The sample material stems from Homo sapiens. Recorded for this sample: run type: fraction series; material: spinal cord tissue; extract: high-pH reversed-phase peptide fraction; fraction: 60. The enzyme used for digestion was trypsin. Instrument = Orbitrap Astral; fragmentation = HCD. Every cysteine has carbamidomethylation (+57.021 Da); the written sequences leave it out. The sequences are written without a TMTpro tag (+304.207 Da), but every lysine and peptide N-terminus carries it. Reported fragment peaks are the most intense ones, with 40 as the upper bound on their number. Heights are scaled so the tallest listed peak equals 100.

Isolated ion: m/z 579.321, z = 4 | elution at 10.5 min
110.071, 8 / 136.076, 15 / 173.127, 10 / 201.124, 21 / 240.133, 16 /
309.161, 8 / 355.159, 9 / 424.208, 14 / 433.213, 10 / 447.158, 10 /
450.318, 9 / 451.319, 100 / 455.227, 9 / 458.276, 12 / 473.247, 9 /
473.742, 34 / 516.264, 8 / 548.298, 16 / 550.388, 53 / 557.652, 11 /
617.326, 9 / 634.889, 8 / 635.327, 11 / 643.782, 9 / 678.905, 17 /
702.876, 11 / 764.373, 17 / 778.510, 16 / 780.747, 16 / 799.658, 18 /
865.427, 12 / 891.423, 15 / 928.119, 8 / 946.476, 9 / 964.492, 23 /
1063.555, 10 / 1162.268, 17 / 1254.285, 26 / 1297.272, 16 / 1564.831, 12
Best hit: ENSETVVTGSLDDLVK
ID confidence: 0.99
Intensity explained: 46%
Bond coverage: 9 of 15
From protein: Superkiller complex protein 8 (SKIC8, Q9GZS3)
Location: 30-45
Protein's organism: Homo sapiens
Precursor neutral mass: 2313.255 Da
Stretches of unproven order: E1-N2, T8-D12, D13-L14
Interpreted peaks:
- int TV-CO, 173.13
- int TV, 201.12
- y1, 451.32
- b2, 548.30
- y2, 550.39
- b3-H2O, 617.33
- b3, 635.33
- b4, 764.37
- y4, 778.51
- b5, 865.43
- b6-H2O, 946.48
- b6, 964.49
- b7, 1063.56